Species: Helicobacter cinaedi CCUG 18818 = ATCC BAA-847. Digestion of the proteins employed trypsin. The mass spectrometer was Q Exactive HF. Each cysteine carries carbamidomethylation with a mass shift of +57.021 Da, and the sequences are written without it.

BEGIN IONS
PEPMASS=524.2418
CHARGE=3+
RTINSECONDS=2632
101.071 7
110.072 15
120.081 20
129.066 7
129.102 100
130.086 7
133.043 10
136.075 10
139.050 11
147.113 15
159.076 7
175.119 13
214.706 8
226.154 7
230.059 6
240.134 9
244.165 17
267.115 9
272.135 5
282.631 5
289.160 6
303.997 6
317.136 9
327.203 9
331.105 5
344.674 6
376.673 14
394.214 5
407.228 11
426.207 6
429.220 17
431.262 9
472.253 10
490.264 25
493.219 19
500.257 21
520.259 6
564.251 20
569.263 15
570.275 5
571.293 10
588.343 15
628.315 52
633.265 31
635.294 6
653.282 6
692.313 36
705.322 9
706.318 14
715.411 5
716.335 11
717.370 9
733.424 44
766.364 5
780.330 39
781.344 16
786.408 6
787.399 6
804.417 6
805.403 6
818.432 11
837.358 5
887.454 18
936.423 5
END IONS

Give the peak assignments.
- 175.119: y1 +R
- 289.160: y2 +N
- 493.219: y4 +GM(ox)
- 564.251: y5 +A
- 282.631: y5++
- 635.294: y6 +A
- 692.313: y7 +G
- 633.265: b5
- 317.136: b5++
- 780.330: b6 +F
- 936.423: b8 +VG
- 272.135: y2-NH3
- 429.220: y4-CH4SO
- 500.257: y5-CH4SO
- 571.293: y6-CH4SO
- 628.315: y7-CH4SO
- 716.335: b6-CH4SO
- 120.081: F immonium

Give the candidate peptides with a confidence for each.
VM(ox)RDDFVGAAGM(ox)NR
Certainty: confident

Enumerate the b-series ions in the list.
b5, b6 and b8.

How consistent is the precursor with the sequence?
Computed m/z 524.2415, giving +0.5 ppm error.

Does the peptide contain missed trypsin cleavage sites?
1 (after R3).